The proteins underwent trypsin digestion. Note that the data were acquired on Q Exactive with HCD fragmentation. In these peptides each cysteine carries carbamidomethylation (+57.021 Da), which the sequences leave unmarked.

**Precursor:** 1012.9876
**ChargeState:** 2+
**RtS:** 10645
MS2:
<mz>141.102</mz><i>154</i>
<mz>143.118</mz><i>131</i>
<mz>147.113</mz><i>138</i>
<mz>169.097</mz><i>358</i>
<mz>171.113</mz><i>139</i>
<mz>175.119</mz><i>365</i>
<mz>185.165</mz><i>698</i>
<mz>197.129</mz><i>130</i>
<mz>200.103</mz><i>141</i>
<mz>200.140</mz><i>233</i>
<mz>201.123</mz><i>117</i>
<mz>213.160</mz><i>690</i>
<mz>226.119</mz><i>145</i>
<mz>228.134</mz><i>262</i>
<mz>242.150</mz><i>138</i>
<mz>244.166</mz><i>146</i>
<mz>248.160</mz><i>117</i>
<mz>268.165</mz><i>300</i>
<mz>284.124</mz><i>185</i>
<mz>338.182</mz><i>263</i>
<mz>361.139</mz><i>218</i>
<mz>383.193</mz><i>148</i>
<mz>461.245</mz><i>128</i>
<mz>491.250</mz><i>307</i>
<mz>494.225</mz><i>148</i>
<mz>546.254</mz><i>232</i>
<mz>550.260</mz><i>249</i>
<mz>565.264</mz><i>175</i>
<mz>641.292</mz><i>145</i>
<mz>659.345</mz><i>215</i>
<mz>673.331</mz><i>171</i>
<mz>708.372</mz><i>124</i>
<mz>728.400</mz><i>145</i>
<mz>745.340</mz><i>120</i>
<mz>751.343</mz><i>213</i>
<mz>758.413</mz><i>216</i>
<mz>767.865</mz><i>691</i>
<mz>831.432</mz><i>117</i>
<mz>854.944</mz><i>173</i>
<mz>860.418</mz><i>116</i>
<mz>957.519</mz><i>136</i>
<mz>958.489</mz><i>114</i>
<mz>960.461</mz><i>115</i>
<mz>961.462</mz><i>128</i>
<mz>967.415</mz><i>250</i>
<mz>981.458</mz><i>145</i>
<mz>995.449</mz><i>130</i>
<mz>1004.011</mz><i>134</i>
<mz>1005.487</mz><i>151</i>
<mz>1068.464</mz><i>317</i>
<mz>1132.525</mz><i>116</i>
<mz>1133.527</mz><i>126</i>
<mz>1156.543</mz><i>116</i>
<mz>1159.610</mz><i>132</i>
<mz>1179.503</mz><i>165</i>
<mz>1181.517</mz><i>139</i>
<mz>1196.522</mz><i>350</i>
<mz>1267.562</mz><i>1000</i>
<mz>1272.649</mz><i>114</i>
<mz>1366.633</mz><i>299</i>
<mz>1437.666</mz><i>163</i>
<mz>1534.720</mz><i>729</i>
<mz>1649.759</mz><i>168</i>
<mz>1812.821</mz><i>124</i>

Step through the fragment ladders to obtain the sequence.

Precursor m/z 1012.9876 at 2+ works out to 2023.961 Da neutral mass.

y ladder, read from the C-terminal end, beginning with water plus a proton (19.018):
y1 147.113: +128.095 = K
y2 248.160: +101.047 = T
y4 494.225: +246.065 = a gap that may be D + M (this step gives no order)
y5 565.264: +71.039 = A
y6 751.343: +186.079 = W
y8 967.415: +216.072 = a gap that may be D + T, or E + S (this step gives no order)
y9 1068.464: +101.049 = T
y10 1196.522: +128.058 = Q
y11 1267.562: +71.040 = A
y12 1366.633: +99.071 = V
y13 1437.666: +71.033 = A
y14 1534.720: +97.054 = P
y15 1649.759: +115.039 = D
y16 1812.821: +163.062 = Y
Step from the last y ion to MH+: 212.15 = a gap that may be L/I + V (this step gives no order)

b ladder as read from the N-terminus, with a proton (1.007) as the base:
b2 213.160: +212.153 = a gap that may be L/I + V (this step gives no order)
b4 491.250: +278.090 = a gap that may be D + Y, or F + M, or M + M(+15.99) (this step gives no order)
b6 659.345: +168.095 = a gap that may be A + P (this step gives no order)
b7 758.413: +99.068 = V
b9 957.519: +199.106 = a gap that may be A + Q (this step gives no order)

Reading, N- to C-terminus: (212.153 Da)YDPAVAQT(216.072 Da)WA(246.065 Da)TK (unresolved stretches are given as masses).

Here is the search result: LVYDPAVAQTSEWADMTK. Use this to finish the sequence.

212.153 Da is LV, whose residues add up to 212.152.
216.072 Da is SE, whose residues add up to 216.075.
246.065 Da is DM, whose residues add up to 246.067.
Whole peptide: calculated 2023.956 Da, measured 2023.961.

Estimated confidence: near certain, 99%
Assigned peaks:
y11: 1267.562
y14: 1534.720
a2: 185.165
y14^2: 767.865
b2: 213.160
int(PA): 169.097
y10: 1196.522
y9: 1068.464
b4: 491.250
int(PAV): 268.165
y12: 1366.633
y8: 967.415
b7: 758.413
b6: 659.345
y6: 751.343
int(DPA): 284.124
y5: 565.264
y15: 1649.759
y10-NH3: 1179.503
y13: 1437.666
int(PA-CO): 141.102
y4: 494.225
int(DPAV): 383.193
int(AQ): 200.103
int(AV): 171.113
int(AVA): 242.150
y1: 147.113
b9: 957.519
int(AV-CO): 143.118
y16: 1812.821
y2: 248.160